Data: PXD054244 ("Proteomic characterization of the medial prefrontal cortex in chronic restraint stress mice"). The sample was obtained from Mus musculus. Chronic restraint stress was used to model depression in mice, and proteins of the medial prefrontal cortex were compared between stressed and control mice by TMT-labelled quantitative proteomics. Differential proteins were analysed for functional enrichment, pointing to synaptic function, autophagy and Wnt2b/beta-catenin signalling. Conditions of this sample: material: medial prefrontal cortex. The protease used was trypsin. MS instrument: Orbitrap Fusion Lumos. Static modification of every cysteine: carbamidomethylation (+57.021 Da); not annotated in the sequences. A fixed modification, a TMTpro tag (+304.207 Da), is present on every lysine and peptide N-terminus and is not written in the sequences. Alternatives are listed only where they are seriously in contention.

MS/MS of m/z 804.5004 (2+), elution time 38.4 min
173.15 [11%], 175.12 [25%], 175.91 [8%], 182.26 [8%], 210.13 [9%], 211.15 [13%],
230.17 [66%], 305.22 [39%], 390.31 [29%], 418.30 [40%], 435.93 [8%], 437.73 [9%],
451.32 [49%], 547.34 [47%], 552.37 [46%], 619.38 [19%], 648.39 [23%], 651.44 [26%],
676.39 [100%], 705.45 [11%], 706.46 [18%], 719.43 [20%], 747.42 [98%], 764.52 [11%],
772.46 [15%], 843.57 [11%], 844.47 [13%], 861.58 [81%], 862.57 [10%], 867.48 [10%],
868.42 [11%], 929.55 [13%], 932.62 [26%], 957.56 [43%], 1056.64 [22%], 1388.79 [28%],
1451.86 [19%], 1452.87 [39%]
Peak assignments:
451.32 y1
552.37 y2
651.44 y3
764.52 y4
861.58 y5
932.62 y6
418.30 b1
547.34 b2
676.39 b3
747.42 b4
844.47 b5
957.56 b6
1056.64 b7
843.57 y5-H2O
390.31 a1
648.39 a3
719.43 a4
211.15 PL internal
305.22 intact tag
Peptide candidates:
- LEEAPLVTK	high
Elemental formula: C61[13C]14H128N12[15N]4O21
Calculated mass: 1606.9791 Da
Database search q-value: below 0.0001
Protein's organism: Mus musculus
Observed mass: 1606.986 Da
Residues whose order the peaks leave open: none